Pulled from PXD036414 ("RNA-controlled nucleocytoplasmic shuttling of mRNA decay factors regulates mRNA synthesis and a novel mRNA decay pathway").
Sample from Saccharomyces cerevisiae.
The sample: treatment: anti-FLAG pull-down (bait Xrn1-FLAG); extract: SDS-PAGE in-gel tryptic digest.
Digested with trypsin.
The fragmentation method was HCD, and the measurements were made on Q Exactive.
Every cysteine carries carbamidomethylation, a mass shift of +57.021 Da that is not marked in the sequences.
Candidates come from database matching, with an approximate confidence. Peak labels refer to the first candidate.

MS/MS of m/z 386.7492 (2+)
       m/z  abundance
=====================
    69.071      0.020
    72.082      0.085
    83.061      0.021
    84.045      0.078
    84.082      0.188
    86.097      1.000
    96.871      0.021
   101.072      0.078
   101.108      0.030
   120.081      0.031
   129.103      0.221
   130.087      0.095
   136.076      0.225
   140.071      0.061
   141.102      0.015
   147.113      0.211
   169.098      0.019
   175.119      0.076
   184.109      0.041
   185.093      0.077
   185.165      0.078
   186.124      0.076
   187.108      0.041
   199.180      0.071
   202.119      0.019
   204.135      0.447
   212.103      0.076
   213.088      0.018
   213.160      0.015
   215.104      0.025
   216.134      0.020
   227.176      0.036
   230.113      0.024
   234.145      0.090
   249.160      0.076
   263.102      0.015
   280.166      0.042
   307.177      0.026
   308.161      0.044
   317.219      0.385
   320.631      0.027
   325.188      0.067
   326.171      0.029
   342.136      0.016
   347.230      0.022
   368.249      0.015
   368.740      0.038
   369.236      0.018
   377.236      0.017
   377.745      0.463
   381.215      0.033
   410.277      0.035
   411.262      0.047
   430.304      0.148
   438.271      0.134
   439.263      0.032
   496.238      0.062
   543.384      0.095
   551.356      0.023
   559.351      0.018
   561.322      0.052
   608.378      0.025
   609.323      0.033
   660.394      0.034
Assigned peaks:
147.113	y1
204.135	y2
317.219	y3
430.304	y4
543.384	y5
230.113	b2
129.103	y1-H2O
130.087	y1-NH3
186.124	y2-H2O
187.108	y2-NH3
212.103	b2-H2O
213.088	b2-NH3
325.188	b3-H2O
326.171	b3-NH3
438.271	b4-H2O
551.356	b5-H2O
608.378	b6-H2O
101.072	a1
202.119	a2
377.745	parent-H2O^2
199.180	int LI-CO
227.176	int LI
84.045	Imm-Q-NH3
84.082	Imm-K-NH3
86.097	Imm-L/I
101.108	Imm-K
First choice: QTLILGK
Confidence: high
Modifications: none | Explained intensity: 72% | Cleavages seen: 5 of 6 | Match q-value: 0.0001 | Measured neutral mass: 771.484 Da | Residues the ladder does not order: Q1-T2